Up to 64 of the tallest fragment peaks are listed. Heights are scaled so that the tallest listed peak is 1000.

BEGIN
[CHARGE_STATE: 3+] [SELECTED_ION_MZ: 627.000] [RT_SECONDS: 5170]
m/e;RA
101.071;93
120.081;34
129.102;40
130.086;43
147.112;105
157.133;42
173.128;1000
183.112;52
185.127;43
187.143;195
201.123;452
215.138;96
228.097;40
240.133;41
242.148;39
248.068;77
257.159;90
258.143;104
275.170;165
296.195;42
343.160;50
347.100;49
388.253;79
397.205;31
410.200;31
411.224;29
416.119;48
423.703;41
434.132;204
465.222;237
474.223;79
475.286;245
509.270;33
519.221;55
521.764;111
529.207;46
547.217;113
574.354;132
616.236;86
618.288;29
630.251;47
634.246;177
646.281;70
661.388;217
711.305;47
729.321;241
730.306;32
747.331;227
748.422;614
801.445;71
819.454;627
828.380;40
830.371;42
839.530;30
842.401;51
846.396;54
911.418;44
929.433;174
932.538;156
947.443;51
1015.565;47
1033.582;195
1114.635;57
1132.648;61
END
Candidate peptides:
1. TVSC(+57.02)ADIVTLASSVSIQK (almost certain)
Mods: carbamidomethylation on C4
Molecular formula: C79H139N21O29S
Theoretical neutral mass: 1877.9768 Da
Bond coverage: 14 of 17
Protein match: Peroxidase (AXG93_2956s1350, A0A176WD29)
Residues: 126-143
Neutral mass: 1877.978 Da
Residues whose order the peaks leave open: T1-V2, S3-A5
What each peak is: 101.071 Q immonium, 129.102 y1-H2O, 130.086 y1-NH3, 147.112 y1, 157.133 LA-CO internal, 173.128 a2, 183.112 b2-H2O, 185.127 LA internal, 187.143 TL-CO internal, 201.123 b2, 215.138 TL internal, 242.148 IQ internal, 248.068 SC(+57.02) internal, 257.159 y2-H2O, 258.143 y2-NH3, 275.170 y2, 347.100 C(+57.02)AD internal, 388.253 y3, 434.132 SC(+57.02)AD internal, 475.286 y4, 519.221 b5, 574.354 y5, 616.236 b6-H2O, 634.246 b6, 661.388 y6, 729.321 b7-H2O, 747.331 b7, 748.422 y7, 801.445 y8-H2O, 819.454 y8, 846.396 b8, 929.433 b9-H2O, 932.538 y9, 947.443 b9, 1015.565 y10-H2O, 1033.582 y10, 1114.635 y11-H2O, 1132.648 y11

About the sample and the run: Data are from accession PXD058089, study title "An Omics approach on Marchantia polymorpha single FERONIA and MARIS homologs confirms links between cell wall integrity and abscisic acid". The biological source of the sample is Marchantia polymorpha. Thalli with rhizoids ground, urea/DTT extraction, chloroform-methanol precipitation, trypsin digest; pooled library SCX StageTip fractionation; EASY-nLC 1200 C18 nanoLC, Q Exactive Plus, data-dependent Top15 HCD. Experimental condition: run type: fraction series; material: thallus with rhizoids; pooled conditions: Tak-1, Tak-2, Mpfer-1, Mpmri-1; extract: strong cation exchange fractionation; fraction: SCX fraction 5. The digestion used trypsin. MS/MS on Q Exactive Plus, fragmentation by HCD.